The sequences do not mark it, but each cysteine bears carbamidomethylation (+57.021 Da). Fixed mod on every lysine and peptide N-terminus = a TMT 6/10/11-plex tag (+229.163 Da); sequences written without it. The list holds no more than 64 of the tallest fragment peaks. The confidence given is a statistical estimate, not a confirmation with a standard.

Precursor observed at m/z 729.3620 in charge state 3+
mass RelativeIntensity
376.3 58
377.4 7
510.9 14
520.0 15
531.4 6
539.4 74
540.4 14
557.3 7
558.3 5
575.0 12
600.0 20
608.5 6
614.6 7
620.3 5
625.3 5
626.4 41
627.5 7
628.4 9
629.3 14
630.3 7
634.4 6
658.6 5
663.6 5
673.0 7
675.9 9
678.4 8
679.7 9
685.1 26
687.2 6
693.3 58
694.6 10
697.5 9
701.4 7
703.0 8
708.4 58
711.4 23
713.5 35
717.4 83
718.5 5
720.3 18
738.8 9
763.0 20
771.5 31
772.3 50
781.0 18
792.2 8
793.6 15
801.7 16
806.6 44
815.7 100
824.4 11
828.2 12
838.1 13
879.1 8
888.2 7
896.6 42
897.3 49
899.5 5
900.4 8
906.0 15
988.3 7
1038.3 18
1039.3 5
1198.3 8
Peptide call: TSLFCSLCCTTSYK
Certainty: confident
PTMs: only the fixed ones | Calculated mass: 2185.0623 Da | Error: +0.8 ppm | Matched intensity: 36% | From protein: Zinc finger MYM-type protein 3 (ZMYM3, Q14202) | Order taken from the database: T1-L3, C5-L7
Peak labels: y1 376.3, y1 13C 377.4, b7-H2O++ 510.9, b7++ 520.0, b3 531.4, y2 539.4, y2 13C 540.4, y7++ 575.0, b8++ 600.0, y3-H2O 608.5, y3 626.4, y3 13C 627.5, b4 678.4, b9++ 679.7, b11++ 781.0, b12-H2O++ 815.7, b12++ 824.4, y11++ or y5 828.2, b13++ 906.0

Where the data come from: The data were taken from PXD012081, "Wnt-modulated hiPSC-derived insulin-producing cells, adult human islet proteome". The material is from Homo sapiens. Digestion: trypsin. Instrument: Orbitrap Fusion (fragmentation by CID). Expect fragment mass errors of up to 0.5 m/z.